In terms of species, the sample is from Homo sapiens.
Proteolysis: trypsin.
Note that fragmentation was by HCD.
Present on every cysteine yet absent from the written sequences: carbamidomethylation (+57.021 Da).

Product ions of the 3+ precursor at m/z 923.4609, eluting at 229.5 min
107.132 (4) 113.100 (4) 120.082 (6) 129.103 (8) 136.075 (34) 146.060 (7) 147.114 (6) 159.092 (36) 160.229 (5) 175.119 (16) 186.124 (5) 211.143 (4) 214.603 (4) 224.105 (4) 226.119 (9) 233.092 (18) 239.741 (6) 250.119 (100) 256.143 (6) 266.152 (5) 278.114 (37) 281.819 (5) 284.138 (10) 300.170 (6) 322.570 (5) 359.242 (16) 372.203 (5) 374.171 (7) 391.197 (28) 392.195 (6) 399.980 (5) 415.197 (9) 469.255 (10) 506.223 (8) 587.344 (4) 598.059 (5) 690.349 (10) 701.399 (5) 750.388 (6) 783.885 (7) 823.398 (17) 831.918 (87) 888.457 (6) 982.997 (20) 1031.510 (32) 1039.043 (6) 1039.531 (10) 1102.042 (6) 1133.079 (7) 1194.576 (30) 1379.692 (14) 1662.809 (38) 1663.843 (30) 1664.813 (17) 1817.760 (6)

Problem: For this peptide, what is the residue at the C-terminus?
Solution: Arginine, written R.

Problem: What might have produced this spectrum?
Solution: NYLDWLTSIPWGKYSNENLDLAR (firm, 99%)

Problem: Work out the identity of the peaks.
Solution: 136.08 [Imm-Y]; 159.09 [Imm-W]; 175.12 [y1]; 186.12 [internal GK]; 211.14 [internal IP]; 250.12 [a2]; 256.14 [internal PW-CO]; 278.11 [b2]; 284.14 [internal PW]; 300.17 [internal WL]; 359.24 [y3]; 372.20 [internal WGK]; 374.17 [b3-NH3]; 391.20 [b3]; 415.20 [internal LDW]; 469.26 [internal PWGK]; 506.22 [b4]; 587.34 [y5]; 690.35 [y12(2+)]; 701.40 [y6]; 823.40 [y14-NH3(2+)]; 831.92 [y14(2+)]; 888.46 [y15(2+)]; 1031.51 [y9]; 1039.04 [y18(2+)]; 1194.58 [y10]; 1379.69 [y12]; 1662.81 [y14]